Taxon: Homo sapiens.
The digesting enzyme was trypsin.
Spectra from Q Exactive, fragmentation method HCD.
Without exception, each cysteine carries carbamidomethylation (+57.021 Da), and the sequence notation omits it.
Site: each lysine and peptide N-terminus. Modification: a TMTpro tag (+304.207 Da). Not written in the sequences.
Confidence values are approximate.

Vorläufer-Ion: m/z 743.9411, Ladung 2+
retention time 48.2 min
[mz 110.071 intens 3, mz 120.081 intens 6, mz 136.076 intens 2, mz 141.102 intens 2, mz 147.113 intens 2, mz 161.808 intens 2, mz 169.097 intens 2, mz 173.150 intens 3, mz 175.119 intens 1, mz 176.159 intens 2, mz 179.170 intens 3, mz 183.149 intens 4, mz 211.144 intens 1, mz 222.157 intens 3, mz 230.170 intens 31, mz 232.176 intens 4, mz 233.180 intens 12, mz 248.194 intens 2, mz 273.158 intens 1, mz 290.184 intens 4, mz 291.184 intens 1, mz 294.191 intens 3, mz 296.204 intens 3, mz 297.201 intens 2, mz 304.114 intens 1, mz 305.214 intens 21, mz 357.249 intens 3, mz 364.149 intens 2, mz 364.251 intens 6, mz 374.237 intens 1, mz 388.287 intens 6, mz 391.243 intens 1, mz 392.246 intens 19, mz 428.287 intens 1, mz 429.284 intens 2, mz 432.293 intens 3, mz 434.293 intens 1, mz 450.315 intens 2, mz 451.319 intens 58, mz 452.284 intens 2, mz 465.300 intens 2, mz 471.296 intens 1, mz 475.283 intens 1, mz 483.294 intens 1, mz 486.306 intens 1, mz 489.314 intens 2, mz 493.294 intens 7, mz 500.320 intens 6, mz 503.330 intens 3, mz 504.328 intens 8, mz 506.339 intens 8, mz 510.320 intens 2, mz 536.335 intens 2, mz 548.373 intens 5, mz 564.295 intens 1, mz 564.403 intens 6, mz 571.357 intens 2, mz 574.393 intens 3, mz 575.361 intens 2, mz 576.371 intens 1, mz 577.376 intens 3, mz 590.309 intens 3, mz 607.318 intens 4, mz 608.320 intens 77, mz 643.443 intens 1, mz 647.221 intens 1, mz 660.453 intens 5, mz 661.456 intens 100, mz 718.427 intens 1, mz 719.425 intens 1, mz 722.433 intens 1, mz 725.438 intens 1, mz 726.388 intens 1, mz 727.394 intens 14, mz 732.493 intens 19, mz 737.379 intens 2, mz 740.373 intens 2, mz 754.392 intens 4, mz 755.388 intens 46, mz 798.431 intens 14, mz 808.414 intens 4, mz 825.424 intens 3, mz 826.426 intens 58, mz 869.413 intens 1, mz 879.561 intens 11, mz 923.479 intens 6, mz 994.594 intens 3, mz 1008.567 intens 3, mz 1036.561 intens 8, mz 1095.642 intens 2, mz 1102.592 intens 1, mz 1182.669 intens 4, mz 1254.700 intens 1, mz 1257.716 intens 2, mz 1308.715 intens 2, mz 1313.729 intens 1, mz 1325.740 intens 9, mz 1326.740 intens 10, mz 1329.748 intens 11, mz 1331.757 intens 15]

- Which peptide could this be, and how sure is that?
  STDFAPIK [99%]

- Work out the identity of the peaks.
  immonium F: 120.081
internal AP-CO: 141.102
internal AP: 169.097
internal PI-CO: 183.149
internal PI: 211.144
intact tag: 305.214
internal TDF: 364.149
a1: 364.251
b1: 392.246
y1-NH3: 434.293
y1: 451.319
a2: 465.300
b2-H2O: 475.283
b2: 493.294
y2: 564.403
b3-H2O: 590.309
b3: 608.320
y3-H2O: 643.443
y3: 661.456
a4: 727.394
y4: 732.493
b4-H2O: 737.379
b4: 755.388
a5: 798.431
b5-H2O: 808.414
b5: 826.426
y5: 879.561
b6: 923.479
y6: 994.594
a7: 1008.567
b7: 1036.561
y7: 1095.642

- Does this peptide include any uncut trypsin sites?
  No missed cleavages.

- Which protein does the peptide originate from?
  Microtubule-associated protein 1B (MAP1B, P46821), residues 1462 to 1469.